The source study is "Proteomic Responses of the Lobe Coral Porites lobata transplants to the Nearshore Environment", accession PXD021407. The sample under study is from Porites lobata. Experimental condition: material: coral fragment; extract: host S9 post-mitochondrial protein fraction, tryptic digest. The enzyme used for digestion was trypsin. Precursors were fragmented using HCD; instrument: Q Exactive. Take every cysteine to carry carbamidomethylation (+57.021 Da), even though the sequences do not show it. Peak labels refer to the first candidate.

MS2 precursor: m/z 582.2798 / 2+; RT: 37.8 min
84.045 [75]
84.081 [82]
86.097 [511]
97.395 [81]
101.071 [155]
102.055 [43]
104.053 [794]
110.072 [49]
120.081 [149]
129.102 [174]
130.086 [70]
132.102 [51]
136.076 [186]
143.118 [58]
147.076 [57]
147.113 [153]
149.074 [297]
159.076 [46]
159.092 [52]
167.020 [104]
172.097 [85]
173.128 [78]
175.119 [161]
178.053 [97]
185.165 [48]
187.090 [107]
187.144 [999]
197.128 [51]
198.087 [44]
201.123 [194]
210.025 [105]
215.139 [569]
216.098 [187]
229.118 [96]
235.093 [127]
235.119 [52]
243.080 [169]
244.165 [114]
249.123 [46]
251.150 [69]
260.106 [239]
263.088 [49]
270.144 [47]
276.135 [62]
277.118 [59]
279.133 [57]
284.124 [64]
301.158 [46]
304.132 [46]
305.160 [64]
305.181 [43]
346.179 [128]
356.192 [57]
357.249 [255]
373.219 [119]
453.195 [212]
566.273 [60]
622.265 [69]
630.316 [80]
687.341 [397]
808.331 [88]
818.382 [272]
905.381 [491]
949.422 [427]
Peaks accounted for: y1 = 175.119, y3 = 373.219, y6 = 630.316, y7 = 687.341, y8 = 818.382, y9 = 949.422, b2 = 215.139, b3 = 346.179, y3-17 = 356.192, b2-18 = 197.128, a2 = 187.144, int MM-28 = 235.093, int MM = 263.088, immonium E-18 = 84.045, immonium L/I = 86.097, immonium E = 102.055, immonium M = 104.053
Sequences that fit:
1) TIMMGGAEPTR (prob. 99%)
Mods: none | Precursor error: -2.1 ppm | Bonds covered: 6 of 10 | Protein match: FERM domain-containing protein (PLOB_00004995, A0ABN8QDV3) | Location: 854-864 | Precursor neutral mass: 1162.545 Da | Residues the ladder does not order: T1-I2, G6-E8, P9-T10